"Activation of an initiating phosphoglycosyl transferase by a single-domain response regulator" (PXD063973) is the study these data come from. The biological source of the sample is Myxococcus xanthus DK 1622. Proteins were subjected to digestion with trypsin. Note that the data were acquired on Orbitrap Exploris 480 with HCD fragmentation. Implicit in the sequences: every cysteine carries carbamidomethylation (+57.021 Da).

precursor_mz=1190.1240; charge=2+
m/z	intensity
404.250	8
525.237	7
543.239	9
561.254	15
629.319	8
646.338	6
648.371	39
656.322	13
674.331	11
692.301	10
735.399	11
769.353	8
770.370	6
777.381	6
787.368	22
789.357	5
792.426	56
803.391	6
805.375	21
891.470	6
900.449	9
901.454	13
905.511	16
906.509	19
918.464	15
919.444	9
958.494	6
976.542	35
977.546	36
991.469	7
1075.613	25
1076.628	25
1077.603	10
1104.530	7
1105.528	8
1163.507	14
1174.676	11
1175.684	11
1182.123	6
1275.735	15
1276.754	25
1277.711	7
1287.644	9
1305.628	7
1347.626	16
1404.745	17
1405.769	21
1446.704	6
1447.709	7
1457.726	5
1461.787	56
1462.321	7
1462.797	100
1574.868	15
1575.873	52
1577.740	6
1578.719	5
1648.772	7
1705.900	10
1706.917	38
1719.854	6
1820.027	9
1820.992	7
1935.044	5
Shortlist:
- LGTSSDLMIGETVVAIGSPFGLSK: 0.99
Modified residues: none
Formula: C105H175N25O35S
Calculated monoisotopic mass: 2378.2403 Da
Error: -2.9 ppm
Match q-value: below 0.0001
Source protein: Peptidase, S1C (Protease Do) subfamily (MXAN_4433, Q1D419)
Location: 146-169
Neutral mass: 2378.233 Da
Order taken from the database: L1-D6, P19-F20, G21-K24
Fragment ions: 404.250 = y4; 543.239 = b6-H2O; 561.254 = b6; 646.338 = a7; 648.371 = y6; 656.322 = b7-H2O; 674.331 = b7; 735.399 = y7; 777.381 = a8; 787.368 = b8-H2O; 792.426 = y8; 805.375 = b8; 900.449 = b9-H2O; 905.511 = y9; 906.509 = y9 13C; 918.464 = b9; 976.542 = y10; 977.546 = y10 13C; 1075.613 = y11; 1104.530 = b11; 1105.528 = b11 13C; 1174.676 = y12; 1175.684 = y12 13C; 1275.735 = y13; 1404.745 = y14; 1461.787 = y15; 1574.868 = y16; 1705.900 = y17